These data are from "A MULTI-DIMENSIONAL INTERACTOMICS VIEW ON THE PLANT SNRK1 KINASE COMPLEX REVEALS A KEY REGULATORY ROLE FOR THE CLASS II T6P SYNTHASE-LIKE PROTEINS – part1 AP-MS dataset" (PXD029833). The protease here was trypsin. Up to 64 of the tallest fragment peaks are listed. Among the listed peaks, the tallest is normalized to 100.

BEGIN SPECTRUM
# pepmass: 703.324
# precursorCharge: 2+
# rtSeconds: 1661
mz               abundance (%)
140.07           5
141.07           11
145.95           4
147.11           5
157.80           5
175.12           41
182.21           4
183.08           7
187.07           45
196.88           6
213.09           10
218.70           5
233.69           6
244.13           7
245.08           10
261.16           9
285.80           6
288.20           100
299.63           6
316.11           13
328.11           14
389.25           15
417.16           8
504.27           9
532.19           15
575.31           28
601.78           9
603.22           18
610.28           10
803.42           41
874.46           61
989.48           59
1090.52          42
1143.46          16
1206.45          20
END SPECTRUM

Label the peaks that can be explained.
ion	m/z
y(1) +K	147.11
y(2) +N	261.16
y(3) +K	389.25
y(4) +D	504.27
y(5) +A	575.31
y(7) +VE	803.42
y(8) +A	874.46
y(9) +D	989.48
y(10) +T	1090.52
y(11)++ +E	610.28
b(2) +AD	187.07
b(3) +E	316.11
b(4) +T	417.16
b(5) +D	532.19
b(6) +A	603.22
y(2)-NH3	244.13
y(11)-NH3++	601.78
int DE	245.08

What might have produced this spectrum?
1. ADETDAVEADKNK | confident, 99%

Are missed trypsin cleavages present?
The sequence shows 1: after K11.